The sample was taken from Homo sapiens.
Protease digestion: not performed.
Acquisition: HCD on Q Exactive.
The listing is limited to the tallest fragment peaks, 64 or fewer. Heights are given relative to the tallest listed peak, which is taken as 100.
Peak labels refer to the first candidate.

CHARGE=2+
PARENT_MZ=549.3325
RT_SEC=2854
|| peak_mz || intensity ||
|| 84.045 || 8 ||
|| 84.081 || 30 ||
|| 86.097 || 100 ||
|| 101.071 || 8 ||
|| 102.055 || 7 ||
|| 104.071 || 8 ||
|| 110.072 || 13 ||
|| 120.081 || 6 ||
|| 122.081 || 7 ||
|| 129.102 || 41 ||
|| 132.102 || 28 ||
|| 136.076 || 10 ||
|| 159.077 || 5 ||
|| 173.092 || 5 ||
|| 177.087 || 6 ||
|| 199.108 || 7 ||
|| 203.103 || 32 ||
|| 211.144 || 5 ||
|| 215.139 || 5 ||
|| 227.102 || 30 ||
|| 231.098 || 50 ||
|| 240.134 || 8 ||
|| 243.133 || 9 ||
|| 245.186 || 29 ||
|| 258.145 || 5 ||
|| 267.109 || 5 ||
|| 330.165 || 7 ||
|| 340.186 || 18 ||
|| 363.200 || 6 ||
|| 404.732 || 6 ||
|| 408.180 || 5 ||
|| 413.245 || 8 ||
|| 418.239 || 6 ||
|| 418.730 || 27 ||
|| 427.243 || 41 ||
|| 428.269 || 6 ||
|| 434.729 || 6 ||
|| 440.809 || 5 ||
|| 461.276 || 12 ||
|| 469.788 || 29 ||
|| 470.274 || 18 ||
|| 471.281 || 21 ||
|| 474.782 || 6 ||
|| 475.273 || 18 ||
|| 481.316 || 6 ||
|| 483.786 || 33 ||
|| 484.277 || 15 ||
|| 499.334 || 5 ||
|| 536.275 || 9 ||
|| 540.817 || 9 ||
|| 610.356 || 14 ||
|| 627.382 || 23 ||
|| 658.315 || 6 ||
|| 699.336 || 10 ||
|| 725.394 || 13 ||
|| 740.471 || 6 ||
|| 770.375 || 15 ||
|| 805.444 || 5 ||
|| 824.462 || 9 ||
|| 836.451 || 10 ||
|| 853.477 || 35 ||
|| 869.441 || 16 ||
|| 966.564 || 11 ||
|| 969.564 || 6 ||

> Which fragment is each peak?
84.045 imm(E-H2O); 84.081 imm(K-NH3); 86.097 imm(L/I); 101.071 imm(Q); 102.055 imm(E); 132.102 y1; 199.108 int(PE-CO); 215.139 int(EI-CO); 227.102 int(PE); 240.134 b2-H2O; 243.133 int(EI); 245.186 y2; 258.145 b2; 340.186 int(PEI); 418.239 b7-H2O^2; 418.730 b7-NH3^2; 427.243 b7^2; 471.281 y4; 474.782 b8-H2O^2; 475.273 b8-NH3^2; 481.316 b4-H2O; 483.786 b8^2; 540.817 precursor-NH3^2; 610.356 b5-NH3; 627.382 b5; 836.451 b7-NH3; 853.477 b7; 966.564 b8; 969.564 y8

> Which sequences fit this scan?
KEKIQPEIL, probability 0.99
Probably mixed in: TEVAYKM[Oxidation]EL, 2+, precursor 550.27. Ions: 231.098 b2; 330.165 b3; 408.180 y3; 536.275 y4; 699.336 y5; 770.375 y6; 869.441 y7